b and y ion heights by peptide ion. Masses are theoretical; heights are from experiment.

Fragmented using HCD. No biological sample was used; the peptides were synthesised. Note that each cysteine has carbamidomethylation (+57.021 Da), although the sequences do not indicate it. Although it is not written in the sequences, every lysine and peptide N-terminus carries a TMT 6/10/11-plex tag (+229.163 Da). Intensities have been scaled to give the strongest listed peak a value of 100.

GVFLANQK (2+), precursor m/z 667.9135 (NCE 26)
1048.635 <23> y7
959.551 <36> b7
949.567 <94> y6
831.493 <28> b6
802.498 <55> y5
717.450 <62> b5
689.414 <100> y4
646.413 <93> b4
618.377 <69> y3
533.328 <62> b3
504.334 <30> y2
386.260 <92> b2
376.276 <57> y1
287.192 <28> b1

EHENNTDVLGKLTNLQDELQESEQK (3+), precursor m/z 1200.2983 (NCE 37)
1462.722 <17> y10
1334.664 <27> y9
1281.627 <21> b9
1265.710 <23> y18(2+)
1219.637 <44> y8
1190.629 <42> b17(2+)
1159.634 <20> y16(2+)
1133.116 <14> b16(2+)
1090.594 <33> y7
1069.475 <89> b7
1069.086 <17> b15(2+)
1012.544 <68> b14(2+)
977.510 <46> y6
954.448 <15> b6
904.999 <32> b12(2+)
853.400 <19> b5
849.452 <63> y5
848.457 <77> b11(2+)
739.357 <29> b4
720.409 <78> y4
633.377 <35> y3
625.314 <55> b3
535.241 <23> b7(2+)
504.334 <77> y2
496.272 <54> b2
376.276 <100> y1
359.213 <94> b1

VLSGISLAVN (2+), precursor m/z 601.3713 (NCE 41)
970.613 <17> b8
899.576 <21> b7
786.492 <100> b6
699.460 <46> b5
586.376 <74> b4
529.355 <17> b3
442.323 <15> b2
329.239 <12> b1
232.129 <7> y2
133.061 <27> y1

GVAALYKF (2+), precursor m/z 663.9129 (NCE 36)
1040.634 <10> y7
941.566 <44> y6
870.529 <35> y5
804.482 <46> b6
799.492 <35> y4
686.407 <57> y3
641.418 <98> b5
581.373 <47> b7(2+)
528.334 <100> b4
523.344 <48> y2
457.297 <60> b3
386.260 <60> b2
287.192 <41> b1

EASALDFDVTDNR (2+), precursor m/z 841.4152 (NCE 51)
1078.525 <3> b8
866.400 <2> y7
816.430 <26> b6
701.403 <9> b5
604.305 <10> y5
588.319 <42> b4
517.282 <63> b3
505.237 <2> y4
491.217 <3> y8(2+)
430.250 <41> b2
404.189 <5> y3
359.213 <82> b1
289.162 <100> y2
175.119 <75> y1

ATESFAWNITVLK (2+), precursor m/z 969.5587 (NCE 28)
1562.842 <27> b12
1449.758 <35> b11
1407.820 <32> y10
1350.689 <25> b10
1249.641 <29> b9
1173.719 <40> y8
1102.682 <52> y7
1022.514 <48> b7
916.603 <59> y6
836.435 <59> b6
802.560 <28> y5
765.398 <32> b5
689.476 <76> y4
618.330 <30> b4
588.428 <43> y3
531.298 <49> b3
489.360 <72> y2
402.255 <23> b2
376.276 <100> y1
301.207 <52> b1

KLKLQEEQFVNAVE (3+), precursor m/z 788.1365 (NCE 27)
1108.175 <6> b13(2+)
1058.640 <100> b12(2+)
1023.122 <61> b11(2+)
966.100 <67> b10(2+)
916.566 <50> b9(2+)
843.032 <33> b8(2+)
779.003 <17> b7(2+)
714.481 <11> b6(2+)
649.960 <11> b5(2+)
432.209 <6> y4
318.166 <6> y3
247.129 <44> y2
148.060 <22> y1

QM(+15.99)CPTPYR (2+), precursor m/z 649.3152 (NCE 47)
960.448 <3> b6
793.366 <16> y6
665.295 <10> b3
633.336 <66> y5
536.283 <5> y4
505.264 <13> b2
435.235 <49> y3
358.229 <83> b1
338.182 <5> y2
175.119 <100> y1

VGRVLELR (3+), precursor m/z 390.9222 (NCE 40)
883.556 <2> b6
842.521 <1> y7
754.514 <1> b5
641.430 <1> b4
629.398 <25> y5
542.361 <1> b3
530.330 <37> y4
442.282 <31> b6(2+)
421.764 <13> y7(2+)
417.246 <31> y3
393.253 <1> y6(2+)
386.260 <21> b2
377.760 <16> b5(2+)
329.239 <28> b1
321.218 <12> b4(2+)
288.203 <100> y2
271.684 <43> b3(2+)
175.119 <84> y1

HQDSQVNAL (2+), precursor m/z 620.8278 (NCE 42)
1038.517 <4> b7
924.474 <11> b6
825.405 <88> b5
697.347 <70> b4
610.315 <100> b3
555.281 <2> b8(2+)
495.288 <34> b2
462.740 <11> b6(2+)
413.206 <70> b5(2+)
367.229 <86> b1
349.177 <75> b4(2+)
317.182 <2> y3
203.139 <15> y2
132.102 <15> y1

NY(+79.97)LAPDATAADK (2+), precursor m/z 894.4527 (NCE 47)
1088.578 <1> y9
1017.541 <4> y8
983.444 <4> b6
920.489 <1> y7
805.462 <5> y6
771.364 <12> b4
734.425 <3> y5
700.327 <25> b3
633.377 <7> y4
587.243 <62> b2
562.340 <10> y3
491.303 <12> y2
376.276 <64> y1
344.213 <100> b1